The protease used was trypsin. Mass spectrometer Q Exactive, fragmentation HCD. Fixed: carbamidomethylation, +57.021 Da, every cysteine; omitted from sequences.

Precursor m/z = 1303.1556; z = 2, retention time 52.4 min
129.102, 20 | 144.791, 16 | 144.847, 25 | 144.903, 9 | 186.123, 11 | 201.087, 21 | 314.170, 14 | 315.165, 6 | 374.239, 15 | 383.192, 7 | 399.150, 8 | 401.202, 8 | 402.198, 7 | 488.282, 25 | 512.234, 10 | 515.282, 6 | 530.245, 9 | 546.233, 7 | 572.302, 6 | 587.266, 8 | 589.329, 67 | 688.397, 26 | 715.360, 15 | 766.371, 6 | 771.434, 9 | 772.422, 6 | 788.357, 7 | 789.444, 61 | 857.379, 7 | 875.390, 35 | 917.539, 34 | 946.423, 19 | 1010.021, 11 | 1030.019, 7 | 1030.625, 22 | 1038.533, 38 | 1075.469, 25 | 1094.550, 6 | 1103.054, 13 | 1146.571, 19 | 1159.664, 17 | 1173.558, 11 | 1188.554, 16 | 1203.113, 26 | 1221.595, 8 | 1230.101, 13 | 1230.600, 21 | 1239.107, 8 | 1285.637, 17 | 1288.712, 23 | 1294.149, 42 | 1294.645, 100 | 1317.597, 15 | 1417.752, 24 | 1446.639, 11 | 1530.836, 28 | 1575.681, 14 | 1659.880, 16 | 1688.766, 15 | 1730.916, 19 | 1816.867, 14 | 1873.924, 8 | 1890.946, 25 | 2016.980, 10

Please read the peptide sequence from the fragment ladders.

Precursor at m/z 1303.1556 and 2+, hence neutral mass 2604.297 Da.

From a start of water plus a proton (19.018), the y ions read from the C-terminal end:
y 374.239: +355.221 = a gap, not read here
y 488.282: +114.043 = N
y 589.329: +101.047 = T
y 688.397: +99.068 = V
y 789.444: +101.047 = T
y 917.539: +128.095 = K
y 1030.625: +113.086 = L/I
y 1159.664: +129.039 = E
y 1288.712: +129.048 = E
y 1417.752: +129.040 = E
y 1530.836: +113.084 = L/I
y 1659.880: +129.044 = E
y 1730.916: +71.036 = A
y 1890.946: +160.030 = C(+57.02)
End of the y ladder to MH+: 714.36 = a gap, not read here

b series read N-terminus first; origin at a proton (1.007):
b2 201.087: +200.080 = tentatively A + E, order unknown
b3 314.170: +113.083 = L/I
b4 401.202: +87.032 = S
b5 530.245: +129.043 = E
b6 587.266: +57.021 = G
b7 715.360: +128.094 = K
b8 875.390: +160.030 = C(+57.02)
b9 946.423: +71.033 = A
b10 1075.469: +129.046 = E
b11 1188.554: +113.085 = L/I
b12 1317.597: +129.043 = E
b13 1446.639: +129.042 = E
b14 1575.681: +129.042 = E
b15 1688.766: +113.085 = L/I
b16 1816.867: +128.101 = K
b18 2016.980: +200.113 = tentatively L/I + S, or T + V, order unknown

Sequence with mass gaps: <gap 200.080>LSEGKCAELEEELKTVTN<gap 355.221>. Read L as L or I.

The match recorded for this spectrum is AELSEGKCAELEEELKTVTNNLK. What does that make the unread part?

The gap of 200.080 is AE, calculated 200.080.
The gap of 355.221 is NLK, calculated 355.222.
Calculated mass 2604.295 Da; observed 2604.297 Da.

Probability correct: 0.99
Explained peaks: 1294.65: parent-NH3++; 589.33: y5; 789.44: y7; 1294.15: parent-H2O++; 1038.53: y18++; 875.39: b8; 917.54: y8; 1530.84: y13; 1203.11: y21++; 688.40: y6; 1890.95: y16; 488.28: y4; 1075.47: b10; 1417.75: y12; 1288.71: y11; 1030.63: y9; 1230.60: b22++ 13C; 201.09: b2; 129.10: y1-H2O; 1146.57: y20++; 1730.92: y15; 946.42: b9; 1159.66: y10; 1659.88: y14; 1188.55: b11; 1317.60: b12; 374.24: y3; 715.36: b7; 1688.77: b15; 314.17: b3; 1816.87: b16; 1575.68: b14; 1103.05: y19++; 1230.10: b22++; 1446.64: b13; 186.12: int GK; 1173.56: b21++; 1010.02: y17++; 512.23: b5-H2O; 2016.98: b18; 530.25: b5; 771.43: y7-H2O; 1873.92: y16-NH3; 401.20: b4; 587.27: b6; 1221.60: b22-NH3++; 383.19: b4-H2O; 1030.02: y18-NH3++; 402.20: int SEGK; 857.38: b8-H2O; 315.17: int EGK; 572.30: y5-NH3; 1094.55: y19-NH3++; 772.42: y7-NH3